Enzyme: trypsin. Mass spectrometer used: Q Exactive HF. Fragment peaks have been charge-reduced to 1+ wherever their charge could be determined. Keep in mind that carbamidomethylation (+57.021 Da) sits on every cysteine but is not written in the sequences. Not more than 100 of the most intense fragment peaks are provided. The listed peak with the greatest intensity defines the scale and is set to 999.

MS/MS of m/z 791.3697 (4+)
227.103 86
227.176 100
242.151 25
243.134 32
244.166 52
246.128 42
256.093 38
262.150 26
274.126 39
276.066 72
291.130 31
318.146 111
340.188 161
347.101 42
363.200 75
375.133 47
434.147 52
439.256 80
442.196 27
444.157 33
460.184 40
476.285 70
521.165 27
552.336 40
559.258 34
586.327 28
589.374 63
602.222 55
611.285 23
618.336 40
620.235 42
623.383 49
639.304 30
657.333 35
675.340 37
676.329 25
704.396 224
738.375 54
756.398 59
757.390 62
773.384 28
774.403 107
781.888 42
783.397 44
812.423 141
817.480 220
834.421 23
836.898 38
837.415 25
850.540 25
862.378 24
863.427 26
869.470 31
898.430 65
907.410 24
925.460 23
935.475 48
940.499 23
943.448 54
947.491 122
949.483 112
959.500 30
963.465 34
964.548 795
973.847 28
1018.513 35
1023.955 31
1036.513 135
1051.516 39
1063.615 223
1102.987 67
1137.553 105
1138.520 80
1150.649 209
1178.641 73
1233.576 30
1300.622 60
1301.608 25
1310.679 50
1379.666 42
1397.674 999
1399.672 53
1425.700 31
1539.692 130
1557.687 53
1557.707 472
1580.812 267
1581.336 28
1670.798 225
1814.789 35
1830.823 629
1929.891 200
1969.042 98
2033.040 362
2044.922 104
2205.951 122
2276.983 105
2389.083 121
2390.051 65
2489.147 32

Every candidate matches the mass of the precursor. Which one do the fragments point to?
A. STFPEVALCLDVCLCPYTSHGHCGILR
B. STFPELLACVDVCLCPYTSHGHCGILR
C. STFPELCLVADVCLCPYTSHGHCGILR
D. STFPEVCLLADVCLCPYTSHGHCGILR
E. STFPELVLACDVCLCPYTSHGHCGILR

(E)
The b and y ions that match come to 13 for A, 14 for B, 14 for C, 13 for D and 17 for E.

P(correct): 0.99
Fragment matches: 618.34: y(5)+; 812.42: y(7)+; 949.48: y(8)+; 1036.51: y(9)+; 1137.55: y(10)+; 1300.62: y(11)+; 1397.67: y(12)+; 1557.71: y(13)+; 1670.80: y(14)+; 1830.82: y(15)+; 1929.89: y(16)+; 2044.92: y(17)+; 1102.99: y(18)++; 2389.08: y(20)+; 675.34: b(6)+; 774.40: b(7)+; 1233.58: b(11)+; 738.38: y(6)-NH3+; 1018.51: y(9)-H2O+; 1379.67: y(12)-H2O+; 1539.69: y(13)-H2O+; 907.41: y(15)-NH3++; 318.15: b(3)-H2O+; 657.33: b(6)-H2O+; 756.40: b(7)-H2O+; 869.47: b(8)-H2O+; 940.50: b(9)-H2O+; 2390.05: b(21)-H2O+; 227.10: internal-PE; 227.18: internal-IL; 243.13: internal-EL; 276.07: internal-CD; 340.19: internal-PEL; 347.10: internal-ACD; 375.13: internal-CDV; 439.26: internal-PELV; 460.18: internal-LACD; 552.34: internal-PELVL